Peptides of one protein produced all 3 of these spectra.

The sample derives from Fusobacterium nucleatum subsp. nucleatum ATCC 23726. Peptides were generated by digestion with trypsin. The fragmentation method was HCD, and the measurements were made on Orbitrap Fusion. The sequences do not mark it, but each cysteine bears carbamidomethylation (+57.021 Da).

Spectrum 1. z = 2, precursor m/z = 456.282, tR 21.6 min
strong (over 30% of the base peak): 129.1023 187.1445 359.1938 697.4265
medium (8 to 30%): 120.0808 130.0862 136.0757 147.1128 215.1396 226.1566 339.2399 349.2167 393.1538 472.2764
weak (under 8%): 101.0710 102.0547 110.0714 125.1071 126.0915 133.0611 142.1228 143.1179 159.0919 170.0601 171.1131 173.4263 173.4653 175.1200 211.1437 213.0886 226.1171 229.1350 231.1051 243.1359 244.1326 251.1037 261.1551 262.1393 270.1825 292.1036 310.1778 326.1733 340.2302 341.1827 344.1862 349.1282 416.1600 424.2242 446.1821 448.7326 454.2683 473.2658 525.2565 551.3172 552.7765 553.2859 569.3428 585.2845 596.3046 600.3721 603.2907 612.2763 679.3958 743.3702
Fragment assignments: y1 +K at 147.11, y2 +D at 262.14, y3 +P at 359.19, y4 +L at 472.28, y5 +K at 600.37, y6 +P at 697.43, y6^2 at 349.22, b2 +TI at 215.14, y1-H2O at 129.10, y1-NH3 at 130.09, y2-H2O at 244.13, y3-H2O at 341.18, y4-H2O at 454.27, a2 at 187.14, int. IP at 211.14, int. PD at 213.09, int. PK at 226.16, int. LPD at 326.17, int. IPK at 339.24, int. PKLPD at 551.32
Proposed peptides:
1) TIPKLPDK (99%)

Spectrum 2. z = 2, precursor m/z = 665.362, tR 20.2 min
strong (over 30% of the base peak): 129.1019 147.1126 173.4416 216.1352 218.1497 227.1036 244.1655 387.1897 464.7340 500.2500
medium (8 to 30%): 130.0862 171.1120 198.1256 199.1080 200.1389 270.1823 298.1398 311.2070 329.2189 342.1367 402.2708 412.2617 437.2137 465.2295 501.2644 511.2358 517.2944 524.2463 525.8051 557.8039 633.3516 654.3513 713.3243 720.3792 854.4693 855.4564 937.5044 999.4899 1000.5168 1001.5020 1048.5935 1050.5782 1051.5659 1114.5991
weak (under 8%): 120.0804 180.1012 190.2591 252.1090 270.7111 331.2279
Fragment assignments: y1 +K at 147.11, y2 +A at 218.15, y3 +I at 331.23, y4 +A at 402.27, y5 +D at 517.29, y6 +H at 654.35, y8 +SL at 854.47, y9 +M(ox) at 1001.50, y9^2 at 501.26, y10 +I at 1114.60, y10^2 at 557.80, b2 +SK at 216.14, b3 +I at 329.22, b8^2 at 464.73, b9 +A at 999.49, b9^2 at 500.25, y1-H2O at 129.10, y1-NH3 at 130.09, y2-H2O at 200.14, y9-CH4SO at 937.50, b2-H2O at 198.13, b2-NH3 at 199.11, b3-H2O at 311.21, int. LHDA at 437.21
Proposed peptides:
1) SKIM(ox)SLHDAIAK (99%)

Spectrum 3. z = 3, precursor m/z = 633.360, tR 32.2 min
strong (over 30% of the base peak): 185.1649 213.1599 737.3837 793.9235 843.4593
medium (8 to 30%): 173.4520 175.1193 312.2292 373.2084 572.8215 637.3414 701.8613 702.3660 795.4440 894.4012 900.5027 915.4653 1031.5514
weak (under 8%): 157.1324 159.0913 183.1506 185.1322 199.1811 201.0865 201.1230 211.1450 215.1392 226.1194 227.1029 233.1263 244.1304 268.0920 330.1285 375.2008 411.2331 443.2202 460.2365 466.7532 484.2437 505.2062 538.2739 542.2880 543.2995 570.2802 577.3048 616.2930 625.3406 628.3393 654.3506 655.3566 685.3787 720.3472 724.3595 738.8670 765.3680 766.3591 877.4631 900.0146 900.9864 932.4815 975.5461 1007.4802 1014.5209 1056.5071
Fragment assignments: y1 +R at 175.12, y7 at 932.48, y8 +V at 1031.55, y9^2 +I at 572.82, y10^2 +E at 637.34, y11^2 +E at 701.86, y12^2 +A at 737.38, y13^2 +I at 793.92, y14^2 +V at 843.46, b2 +VI at 213.16, b3 +V at 312.23, y8-NH3 at 1014.52, y10-H2O^2 at 628.34, a2 at 185.16, int. AE at 201.09, int. VT at 201.12, int. AEE at 330.13, y11^2 iso1 at 702.37
Proposed peptides:
1) VIVIAEEIVTEEEIRR (99%)

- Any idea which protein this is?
  Glutaconate CoA-transferase subunit A (gctA, D5RC25).

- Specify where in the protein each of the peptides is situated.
  SKIMSLHDAIAK (2-13), TIPKLPDK (144-151), VIVIAEEIVTEEEIRR (209-224).

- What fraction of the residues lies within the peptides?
  Coverage = 36/321 residues = 11%.